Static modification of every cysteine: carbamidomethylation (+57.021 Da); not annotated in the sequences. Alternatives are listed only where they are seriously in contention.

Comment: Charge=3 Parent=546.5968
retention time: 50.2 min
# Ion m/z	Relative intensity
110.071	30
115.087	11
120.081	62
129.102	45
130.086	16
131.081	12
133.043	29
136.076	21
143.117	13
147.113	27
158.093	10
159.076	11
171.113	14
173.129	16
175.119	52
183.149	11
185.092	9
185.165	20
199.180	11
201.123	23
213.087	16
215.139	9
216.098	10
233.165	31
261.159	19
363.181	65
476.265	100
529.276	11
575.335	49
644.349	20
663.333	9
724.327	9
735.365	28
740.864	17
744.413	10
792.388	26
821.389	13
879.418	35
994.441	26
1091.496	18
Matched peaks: 120.081: imm F; 133.043: imm C(cam); 143.117: internal-LG-CO; 158.093: y1-NH3; 171.113: internal-LG; 175.119: y1; 185.092: internal-PD-CO; 213.087: internal-PD; 216.098: internal-NT; 233.165: a2; 261.159: b2; 363.181: y3; 476.265: y4; 529.276: b5-H2O; 575.335: y5; 735.365: y6; 792.388: y7; 879.418: y8; 994.441: y9; 1091.496: y10
Best match: IFANTPDSGCVLGMR (0.99)
Mods: only the fixed ones
Elemental formula: C69H112N20O22S2
Calculated mass: 1636.7701 Da
Precursor error: -1.0 ppm
Backbone bonds with an ion: 10 of 14
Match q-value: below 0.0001
Order taken from the database: I1-F2, A3-T5, G13-M14

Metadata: The study's record names Homo sapiens and Mus musculus. Sample conditions: strain: C57BL/6; material: cerebellum; genotype: wild type; extract: whole tissue lysate (8 M urea); method: Orbitrap Exploris 480. The enzyme used for digestion was trypsin. Fragmentation was done with HCD.